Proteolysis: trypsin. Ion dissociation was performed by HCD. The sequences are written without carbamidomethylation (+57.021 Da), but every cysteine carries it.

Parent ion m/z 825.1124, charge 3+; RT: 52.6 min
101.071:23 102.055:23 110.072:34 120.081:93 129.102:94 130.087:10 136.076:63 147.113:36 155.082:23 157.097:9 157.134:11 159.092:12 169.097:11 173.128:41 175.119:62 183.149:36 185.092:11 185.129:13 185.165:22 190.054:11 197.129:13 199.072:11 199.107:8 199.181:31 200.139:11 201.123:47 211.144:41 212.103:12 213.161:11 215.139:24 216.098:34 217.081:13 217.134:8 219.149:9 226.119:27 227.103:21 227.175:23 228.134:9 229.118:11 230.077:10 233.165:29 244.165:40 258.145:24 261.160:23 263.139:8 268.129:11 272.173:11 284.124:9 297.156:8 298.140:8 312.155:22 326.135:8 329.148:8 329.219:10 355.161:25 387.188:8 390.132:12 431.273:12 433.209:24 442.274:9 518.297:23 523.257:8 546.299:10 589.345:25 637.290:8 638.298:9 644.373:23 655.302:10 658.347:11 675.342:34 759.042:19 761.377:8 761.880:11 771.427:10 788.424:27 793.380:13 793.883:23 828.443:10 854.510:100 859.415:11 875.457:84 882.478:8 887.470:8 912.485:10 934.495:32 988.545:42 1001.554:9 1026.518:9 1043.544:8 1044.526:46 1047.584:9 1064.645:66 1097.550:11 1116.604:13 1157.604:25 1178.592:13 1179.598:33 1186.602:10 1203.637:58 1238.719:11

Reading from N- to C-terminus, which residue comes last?
R, arginine.

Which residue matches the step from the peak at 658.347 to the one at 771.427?
The difference is 113.080, which corresponds to leucine or isoleucine (L/I), residue mass 113.084.

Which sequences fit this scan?
ESLKAELGTDLLSQLSLEDQKR (very strong, 99%)

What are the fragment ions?
| m/z | ion |
|---|---|
| 175.119 | y1+ |
| 431.273 | y3+ |
| 546.299 | y4+ |
| 675.342 | y5+ |
| 788.424 | y6+ |
| 875.457 | y7+ |
| 988.545 | y8+ |
| 1116.604 | y9+ |
| 1203.637 | y10+ |
| 217.081 | b2+ |
| 658.347 | b6+ |
| 771.427 | b7+ |
| 828.443 | b8+ |
| 1044.526 | b10+ |
| 1157.604 | b11+ |
| 1186.602 | y10-NH3+ |
| 199.072 | b2-H2O+ |
| 312.155 | b3-H2O+ |
| 1026.518 | b10-H2O+ |
| 102.055 | a1+ |
| 329.219 | int SLK |
| 387.188 | int LGTD |
| 101.071 | imm Q |

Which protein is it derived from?
Structural maintenance of chromosomes protein 3 (SMC3, Q9UQE7, Homo sapiens), residues 775 to 796.

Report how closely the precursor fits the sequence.
Against the calculated m/z of 825.1097, the error is +3.3 ppm.

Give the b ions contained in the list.
b2, b6, b7, b8, b10 and b11.